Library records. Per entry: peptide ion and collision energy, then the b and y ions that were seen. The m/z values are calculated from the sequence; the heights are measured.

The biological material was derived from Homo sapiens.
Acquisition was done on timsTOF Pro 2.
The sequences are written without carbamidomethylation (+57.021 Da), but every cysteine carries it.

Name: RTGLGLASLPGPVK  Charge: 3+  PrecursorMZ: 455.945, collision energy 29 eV
497.308[100] [y5]
485.283[61] [b5]
756.436[54] [b8]
428.262[48] [b4]
697.424[35] [y7]
768.461[31] [y8]
400.255[26] [y4]
610.392[25] [y6]
343.234[21] [y3]
869.520[20] [b9]
598.367[18] [b6]
669.404[17] [b7]
938.567[9] [y10]

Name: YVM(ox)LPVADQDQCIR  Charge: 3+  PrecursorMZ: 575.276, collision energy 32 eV
691.319[100] [y5]
410.174[94] [b3]
719.380[73] [b6]
576.292[68] [y4]
934.405[68] [y7]
819.378[65] [y6]
448.234[64] [y3]
620.311[63] [b5]
601.285[62] [y10 2+]
905.444[59] [b8]
731.345[51] [y12 2+]
523.258[48] [b4]
1005.442[39] [y8]
790.417[36] [b7]
1104.510[36] [y9]
1033.502[15] [b9]

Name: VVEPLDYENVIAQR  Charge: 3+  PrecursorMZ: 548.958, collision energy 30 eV
487.299[100] [y4]
374.215[75] [y3]
700.410[52] [y6]
723.865[35] [y12 2+]
659.344[32] [y11 2+]
1059.499[32] [b9]
653.350[31] [b6]
303.178[28] [y2]
1107.543[22] [y9]
816.414[20] [b7]
586.367[20] [y5]
829.453[17] [y7]
554.275[17] [y9 2+]
945.456[10] [b8]
328.187[6] [b3]

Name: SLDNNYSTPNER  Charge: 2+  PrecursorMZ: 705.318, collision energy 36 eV
616.305[100] [y5]
703.337[86] [y6]
707.299[60] [b6]
980.443[54] [y8]
515.257[52] [y4]
544.236[51] [b5]
430.193[49] [b4]
794.332[42] [b7]
1106.475[41] [b10]
316.150[40] [b3]
895.379[39] [b8]
866.400[36] [y7]
1094.486[32] [y9]
1209.513[5] [y10]